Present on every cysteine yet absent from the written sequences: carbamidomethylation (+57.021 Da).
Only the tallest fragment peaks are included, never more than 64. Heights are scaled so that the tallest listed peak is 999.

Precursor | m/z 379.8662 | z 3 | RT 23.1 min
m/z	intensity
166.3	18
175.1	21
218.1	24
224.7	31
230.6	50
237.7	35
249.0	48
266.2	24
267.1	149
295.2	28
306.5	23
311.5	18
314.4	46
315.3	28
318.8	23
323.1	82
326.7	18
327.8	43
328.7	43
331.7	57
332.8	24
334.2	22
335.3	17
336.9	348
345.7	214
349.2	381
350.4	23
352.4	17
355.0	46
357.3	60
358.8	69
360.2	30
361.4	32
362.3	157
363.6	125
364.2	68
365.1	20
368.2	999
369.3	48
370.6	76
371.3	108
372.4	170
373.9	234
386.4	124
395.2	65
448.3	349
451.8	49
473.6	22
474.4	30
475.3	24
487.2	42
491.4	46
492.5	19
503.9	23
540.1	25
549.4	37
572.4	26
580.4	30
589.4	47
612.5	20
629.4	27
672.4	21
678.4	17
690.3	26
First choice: FRGNNTVMAK (99%)
Modifications: none | Error: +0.6 ppm | Share of listed intensity explained: 35% | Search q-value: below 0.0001 | Taxon: Staphylococcus aureus | Measured neutral mass: 1136.577 Da | Order not fixed by the main ion series: F1-N5, A9-K10
Ion assignments:
166.3	18	?
175.1	21	?
218.1	24	y2
224.7	31	?
230.6	50	?
237.7	35	?
249.0	48	?
266.2	24	?
267.1	149	?
295.2	28	?
306.5	23	?
311.5	18	?
314.4	46	?
315.3	28	?
318.8	23	?
323.1	82	?
326.7	18	?
327.8	43	?
328.7	43	?
331.7	57	?
332.8	24	?
334.2	22	?
335.3	17	?
336.9	348	b6-H2O^2+
345.7	214	b6^2+
349.2	381	y3
350.4	23	y3 isotope
352.4	17	?
355.0	46	?
357.3	60	?
358.8	69	?
360.2	30	?
361.4	32	?
362.3	157	?
363.6	125	?
364.2	68	?
365.1	20	?
368.2	999	?
369.3	48	?
370.6	76	?
371.3	108	?
372.4	170	?
373.9	234	parent-H2O^3+
386.4	124	b7-H2O^2+
395.2	65	?
448.3	349	y4
451.8	49	?
473.6	22	?
474.4	30	?
475.3	24	?
487.2	42	?
491.4	46	?
492.5	19	?
503.9	23	?
540.1	25	?
549.4	37	y5
572.4	26	?
580.4	30	?
589.4	47	b5
612.5	20	?
629.4	27	?
672.4	21	?
678.4	17	?
690.3	26	b6

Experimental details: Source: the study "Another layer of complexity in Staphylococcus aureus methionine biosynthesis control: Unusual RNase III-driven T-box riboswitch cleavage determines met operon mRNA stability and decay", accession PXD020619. Sample species: Staphylococcus aureus subsp. aureus str. Newman. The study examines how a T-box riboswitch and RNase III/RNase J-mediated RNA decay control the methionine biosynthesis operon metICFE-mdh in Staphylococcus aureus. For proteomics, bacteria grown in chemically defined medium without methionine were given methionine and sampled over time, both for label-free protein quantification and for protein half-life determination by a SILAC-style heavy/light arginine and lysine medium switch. Proteolysis: trypsin. Fragmented using CID. MS2 resolution: low (0.5 m/z tolerance).